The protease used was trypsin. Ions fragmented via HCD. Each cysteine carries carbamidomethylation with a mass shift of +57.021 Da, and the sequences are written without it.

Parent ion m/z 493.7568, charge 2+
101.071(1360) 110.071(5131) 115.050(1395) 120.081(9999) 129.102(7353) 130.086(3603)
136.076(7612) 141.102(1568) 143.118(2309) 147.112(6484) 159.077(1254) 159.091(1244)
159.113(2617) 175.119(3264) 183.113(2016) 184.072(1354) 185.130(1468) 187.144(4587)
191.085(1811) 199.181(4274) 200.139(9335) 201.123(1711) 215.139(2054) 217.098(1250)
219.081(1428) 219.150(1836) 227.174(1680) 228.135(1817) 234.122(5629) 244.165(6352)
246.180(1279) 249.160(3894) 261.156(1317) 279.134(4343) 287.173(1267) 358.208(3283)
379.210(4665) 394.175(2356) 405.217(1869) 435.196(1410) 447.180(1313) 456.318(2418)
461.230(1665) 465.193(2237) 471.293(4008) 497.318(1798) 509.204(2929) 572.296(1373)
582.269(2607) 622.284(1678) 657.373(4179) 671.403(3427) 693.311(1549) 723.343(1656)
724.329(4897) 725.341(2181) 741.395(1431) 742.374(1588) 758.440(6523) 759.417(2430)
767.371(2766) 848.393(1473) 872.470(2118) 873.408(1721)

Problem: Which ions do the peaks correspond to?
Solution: {"y_1": 147.112, "y_2": 244.165, "y_3": 358.208, "y_4": 471.293, "y_5": 657.373, "y_7": 872.470, "b_2": 115.050, "y_1-H2O": 129.102, "y_1-NH3": 130.086, "y_6-NH3": 741.395, "b_7-H2O": 725.341, "Imm-W": 159.091}

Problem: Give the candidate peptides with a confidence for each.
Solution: {"GGNTWINPK": "secure"}

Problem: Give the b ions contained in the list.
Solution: b2.